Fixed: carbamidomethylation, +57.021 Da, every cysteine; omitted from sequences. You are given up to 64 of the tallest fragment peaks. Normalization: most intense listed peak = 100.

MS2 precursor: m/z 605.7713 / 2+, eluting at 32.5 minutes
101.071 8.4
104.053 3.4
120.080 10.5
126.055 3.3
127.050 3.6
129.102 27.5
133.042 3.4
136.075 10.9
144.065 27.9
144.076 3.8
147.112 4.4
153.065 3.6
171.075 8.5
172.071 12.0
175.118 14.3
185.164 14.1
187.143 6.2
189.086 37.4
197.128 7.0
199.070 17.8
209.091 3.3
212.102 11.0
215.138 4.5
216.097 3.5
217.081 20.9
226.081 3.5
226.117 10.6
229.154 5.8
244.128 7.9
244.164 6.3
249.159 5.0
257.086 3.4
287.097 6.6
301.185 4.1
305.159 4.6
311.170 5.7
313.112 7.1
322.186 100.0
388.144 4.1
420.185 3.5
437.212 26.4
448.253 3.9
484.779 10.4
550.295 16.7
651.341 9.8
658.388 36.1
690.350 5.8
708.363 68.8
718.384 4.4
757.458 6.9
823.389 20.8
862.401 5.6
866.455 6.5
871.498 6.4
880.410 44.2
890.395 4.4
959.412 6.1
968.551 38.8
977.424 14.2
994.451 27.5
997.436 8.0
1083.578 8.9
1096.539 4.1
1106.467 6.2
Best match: DTNGDGTIDFR
Match confidence: secure, 99%
Formula: C49H75N15O21; Error: +1.5 ppm; Bond coverage: 9 of 10; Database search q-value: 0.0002; From protein: Neurocalcin homolog isoform X1 (LOC116305731, A0A6P8IWQ5); Location: 73-83; Precursor neutral mass: 1209.528 Da; Termini: one end was not made by the enzyme; Order taken from the database: D1-T2
Fragment assignments:
120.080 → immonium F
144.076 → NG-CO internal
172.071 → NG internal
175.118 → y(1)+
187.143 → TI-CO internal
189.086 → a(2)+
197.128 → TI-H2O internal
199.070 → b(2)-H2O+
215.138 → TI internal
216.097 → TN internal
217.081 → b(2)+
287.097 → NGD internal
305.159 → y(2)-NH3+
313.112 → b(3)-H2O+
322.186 → y(2)+
388.144 → b(4)+
420.185 → y(3)-NH3+
437.212 → y(3)+
550.295 → y(4)+
651.341 → y(5)+
690.350 → y(6)-H2O+
708.363 → y(6)+
823.389 → y(7)+
862.401 → y(8)-H2O+
880.410 → y(8)+
977.424 → y(9)-NH3+
994.451 → y(9)+

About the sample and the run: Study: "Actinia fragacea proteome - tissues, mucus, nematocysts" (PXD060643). Derived from Actinia fragacea. Sample conditions: extract: SDT buffer protein extract, trypsin digest. The peptides come from proteins digested with trypsin. The instrument was Q Exactive HF.